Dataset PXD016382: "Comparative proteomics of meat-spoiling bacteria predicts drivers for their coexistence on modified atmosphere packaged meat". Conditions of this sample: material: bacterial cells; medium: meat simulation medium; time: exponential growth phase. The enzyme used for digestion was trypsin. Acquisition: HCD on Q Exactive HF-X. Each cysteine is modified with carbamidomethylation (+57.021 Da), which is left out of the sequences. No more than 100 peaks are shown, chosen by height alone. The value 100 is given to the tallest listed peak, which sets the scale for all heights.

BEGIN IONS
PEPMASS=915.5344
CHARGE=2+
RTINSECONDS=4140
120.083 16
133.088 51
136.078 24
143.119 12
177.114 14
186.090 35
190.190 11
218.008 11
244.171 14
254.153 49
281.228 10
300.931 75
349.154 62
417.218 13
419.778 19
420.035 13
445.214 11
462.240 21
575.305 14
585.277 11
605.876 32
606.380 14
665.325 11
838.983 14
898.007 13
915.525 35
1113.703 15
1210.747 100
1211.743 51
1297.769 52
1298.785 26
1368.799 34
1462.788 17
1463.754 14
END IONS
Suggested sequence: ANYLASPPLVVAFALAGR
Confidence: good, 90%
Modified residues: none | Chemical formula: C86H136N22O22 | Cleavages seen: 6 of 17 | Neutral mass: 1829.054 Da
Assignments:
  1210.747 y12
  349.154 b3
  1297.769 y13
  1211.743 y12 isotope
  186.090 b2
  915.525 prec++
  1368.799 y14
  605.876 y12++
  136.078 immonium Y
  462.240 b4
  120.083 immonium F
  1113.703 y11
  606.380 y12++ isotope
  445.214 b4-NH3